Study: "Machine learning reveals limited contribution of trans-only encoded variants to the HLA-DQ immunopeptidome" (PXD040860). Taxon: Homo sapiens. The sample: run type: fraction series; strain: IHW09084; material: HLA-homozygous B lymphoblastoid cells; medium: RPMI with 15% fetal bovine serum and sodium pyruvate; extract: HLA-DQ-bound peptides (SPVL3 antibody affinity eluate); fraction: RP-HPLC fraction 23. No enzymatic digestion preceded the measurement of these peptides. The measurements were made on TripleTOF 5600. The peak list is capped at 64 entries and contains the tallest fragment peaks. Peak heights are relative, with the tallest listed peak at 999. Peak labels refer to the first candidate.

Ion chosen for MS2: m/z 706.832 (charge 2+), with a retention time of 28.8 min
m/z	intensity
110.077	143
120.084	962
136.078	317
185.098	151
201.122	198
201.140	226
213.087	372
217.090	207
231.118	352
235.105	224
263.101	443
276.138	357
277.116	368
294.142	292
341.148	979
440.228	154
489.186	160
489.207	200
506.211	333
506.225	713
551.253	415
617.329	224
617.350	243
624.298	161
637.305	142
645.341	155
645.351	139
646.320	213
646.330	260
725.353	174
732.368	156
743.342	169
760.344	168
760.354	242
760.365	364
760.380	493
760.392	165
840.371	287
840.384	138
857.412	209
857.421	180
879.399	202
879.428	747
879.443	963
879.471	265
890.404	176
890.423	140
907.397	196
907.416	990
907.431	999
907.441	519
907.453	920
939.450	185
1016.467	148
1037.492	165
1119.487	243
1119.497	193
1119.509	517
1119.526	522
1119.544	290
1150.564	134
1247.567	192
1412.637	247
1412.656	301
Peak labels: 294.142 [y2 +QF]; 506.225 [y4 +PD]; 1037.492 [y8]; 1150.564 [y9 +L]; 263.101 [b2 +FD]; 646.330 [b5 +LNR]; 760.380 [b6 +N]; 907.441 [b7 +F]; 1119.526 [b9 +PD]; 1247.567 [b10 +Q]; 624.298 [b10++]; 277.116 [y2-NH3]; 489.207 [y4-NH3]; 743.342 [b6-NH3]; 890.423 [b7-NH3]; 551.253 [b9-H2O++]; 235.105 [a2]; 879.443 [a7]; 1412.656 [precursor]; 341.148 [int. PDQ]
Candidate sequences:
1. FDLNRNFPDQF	secure
PTMs: none | Cleavages seen: 7 of 10 | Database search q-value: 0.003 | Species: Homo sapiens | Neutral mass: 1411.649 Da